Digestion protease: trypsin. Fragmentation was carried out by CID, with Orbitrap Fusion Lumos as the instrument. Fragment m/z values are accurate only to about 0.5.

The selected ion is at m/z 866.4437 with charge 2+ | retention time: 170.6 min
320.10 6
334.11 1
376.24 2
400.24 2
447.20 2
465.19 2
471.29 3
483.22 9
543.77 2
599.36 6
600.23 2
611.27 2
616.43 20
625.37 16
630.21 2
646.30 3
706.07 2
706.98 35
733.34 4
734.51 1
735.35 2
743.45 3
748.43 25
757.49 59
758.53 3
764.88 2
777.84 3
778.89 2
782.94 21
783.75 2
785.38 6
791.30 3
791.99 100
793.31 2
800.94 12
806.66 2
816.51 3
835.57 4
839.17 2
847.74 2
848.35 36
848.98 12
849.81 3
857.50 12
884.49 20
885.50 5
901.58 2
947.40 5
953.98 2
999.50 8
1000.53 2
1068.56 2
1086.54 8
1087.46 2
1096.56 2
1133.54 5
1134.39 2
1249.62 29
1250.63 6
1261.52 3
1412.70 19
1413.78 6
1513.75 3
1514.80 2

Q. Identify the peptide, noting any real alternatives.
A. (tmt)-GLAQWVDSYYTSL
Match confidence: 0.99
Competing matches: none

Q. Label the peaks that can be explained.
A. y(3) at 320.10, b(2) at 400.24, b(3) at 471.29, y(4) at 483.22, b(4) at 599.36, b(4)+i at 600.23, y(5) at 646.30, y(6) at 733.34, y(6)+i at 734.51, a(5) at 757.49, b(5) at 785.38, y(7) at 848.35, precursor-18^2 at 857.50, b(6) at 884.49, b(6)+i at 885.50, y(8) at 947.40, b(7) at 999.50, b(7)+i at 1000.53, b(8)-18 at 1068.56, b(8) at 1086.54, b(8)+i at 1087.46, y(9) at 1133.54, y(9)+i at 1134.39, b(9) at 1249.62, b(9)+i at 1250.63, y(10) at 1261.52, b(10) at 1412.70, b(10)+i at 1413.78, b(11) at 1513.75, b(11)+i at 1514.80

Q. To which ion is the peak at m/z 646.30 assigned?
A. m/z 646.30 = y(5); the last 5 residues (YYTSL), charge 1+.

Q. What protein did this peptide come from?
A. A-kinase anchor protein 1, mitochondrial (AKAP1, Q92667), residues 891 to 903.

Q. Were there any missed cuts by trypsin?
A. None present.

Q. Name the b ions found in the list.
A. b2, b3, b4, b5, b6, b7, b8, b9, b10 and b11.